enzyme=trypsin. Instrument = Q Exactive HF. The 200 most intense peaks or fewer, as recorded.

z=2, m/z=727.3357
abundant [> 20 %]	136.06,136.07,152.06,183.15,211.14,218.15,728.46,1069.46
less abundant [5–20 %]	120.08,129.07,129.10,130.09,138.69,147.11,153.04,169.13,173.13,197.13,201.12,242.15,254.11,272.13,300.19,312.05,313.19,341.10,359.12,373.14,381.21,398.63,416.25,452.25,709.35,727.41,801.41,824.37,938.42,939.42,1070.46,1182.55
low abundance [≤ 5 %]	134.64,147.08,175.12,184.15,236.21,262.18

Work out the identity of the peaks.
- 147.11: y_1 +K
- 218.15: y_2 +A
- 381.21: y_3 +Y
- 452.25: y_4 +A
- 709.35: y_6 +EQ
- 824.37: y_7 +D
- 938.42: y_8 +N
- 1069.46: y_9 +M
- 1182.55: y_10 +I
- 272.13: b_3 +SSP
- 129.10: y_1-H2O
- 130.09: y_1-NH3
- 201.12: y_2-NH3
- 254.11: b_3-H2O
- 147.08: a_2
- 359.12: internal-NDE
- 373.14: internal-DEQ
- 136.07: imm. Y
- 939.42: y_8 M+1
- 1070.46: y_9 M+1

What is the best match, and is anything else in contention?
  SSPIMNDEQAYAK | firm

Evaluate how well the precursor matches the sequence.
Computed m/z 727.3350, giving +0.9 ppm error.

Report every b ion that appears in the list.
b3.

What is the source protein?
Chaperone SurA (surA, B4F2I0, Proteus mirabilis), residues 298 to 310.

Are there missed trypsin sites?
Zero missed sites.